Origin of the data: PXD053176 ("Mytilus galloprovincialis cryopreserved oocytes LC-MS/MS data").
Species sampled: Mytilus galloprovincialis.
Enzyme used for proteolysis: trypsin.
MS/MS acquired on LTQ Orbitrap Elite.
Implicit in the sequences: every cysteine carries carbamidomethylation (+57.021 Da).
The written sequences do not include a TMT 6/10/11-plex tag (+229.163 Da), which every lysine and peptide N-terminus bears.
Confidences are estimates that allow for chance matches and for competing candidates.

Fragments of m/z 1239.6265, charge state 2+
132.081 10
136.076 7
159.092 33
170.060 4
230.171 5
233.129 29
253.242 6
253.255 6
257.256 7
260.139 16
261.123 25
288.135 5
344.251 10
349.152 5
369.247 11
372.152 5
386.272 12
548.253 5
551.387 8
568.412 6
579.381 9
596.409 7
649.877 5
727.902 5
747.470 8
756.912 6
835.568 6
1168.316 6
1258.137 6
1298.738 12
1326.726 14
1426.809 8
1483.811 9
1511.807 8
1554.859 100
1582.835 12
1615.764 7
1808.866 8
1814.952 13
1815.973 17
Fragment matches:
136.076: Imm-Y
159.092: Imm-W
230.171: intact tag
349.152: y3
372.152: int(GGEQ)
386.272: b1
548.253: int(PYWT)
568.412: a3
579.381: b3-NH3
596.409: b3
727.902: b12 2+
747.470: b5-NH3
1298.738: a11
1326.726: b11
1511.807: b13
1554.859: a14
1582.835: b14
Peptide call: RPLPAVGYGGEQGAPYWTWSG
Match confidence: 90%
Monoisotopic mass: 2477.2331 Da
Mass error: +2.2 ppm
Bonds covered: 7 of 20
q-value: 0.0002
Source protein: Uncharacterized protein (MGAL_10B027345, A0A8B6CYL1)
Measured neutral mass: 2477.238 Da